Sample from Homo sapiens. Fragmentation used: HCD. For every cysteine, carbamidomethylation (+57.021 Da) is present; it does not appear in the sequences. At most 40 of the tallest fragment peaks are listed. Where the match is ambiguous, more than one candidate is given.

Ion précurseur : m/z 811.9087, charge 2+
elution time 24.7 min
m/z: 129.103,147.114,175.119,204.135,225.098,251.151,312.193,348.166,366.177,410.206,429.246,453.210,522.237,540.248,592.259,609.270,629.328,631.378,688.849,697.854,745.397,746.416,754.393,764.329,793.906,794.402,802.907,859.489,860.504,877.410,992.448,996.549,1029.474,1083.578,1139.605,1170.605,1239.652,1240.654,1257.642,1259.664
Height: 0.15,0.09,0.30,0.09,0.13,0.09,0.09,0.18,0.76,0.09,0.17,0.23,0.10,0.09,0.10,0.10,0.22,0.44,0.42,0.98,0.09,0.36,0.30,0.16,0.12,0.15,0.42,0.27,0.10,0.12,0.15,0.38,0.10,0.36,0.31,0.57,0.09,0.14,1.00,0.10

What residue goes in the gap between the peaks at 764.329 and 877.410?
Taking the difference yields 113.081, in agreement with leucine or isoleucine (L/I), residue mass 113.084.

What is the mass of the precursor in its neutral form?
Neutral mass: 1621.803 Da; formula: (m/z − 1.00728) × 2.

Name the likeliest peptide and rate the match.
- DLHSSSHIDTLLER | 0.99

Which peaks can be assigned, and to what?
y11 1257.642; y12++ 697.854; b3 366.177; y10 1170.605; y5 631.378; y12-H2O++ 688.849; precursor-H2O++ 802.907; y8 996.549; y9 1083.578; y6 746.416; y1 175.119; y13++ 754.393; y7 859.489; b4 453.210; y11++ 629.328; b3-H2O 348.166; b7 764.329; b9 992.448; internal HS 225.098; b8 877.410; b6-H2O 609.270; b5-H2O 522.237; b5 540.248; y13-H2O++ 745.397; internal LH 251.151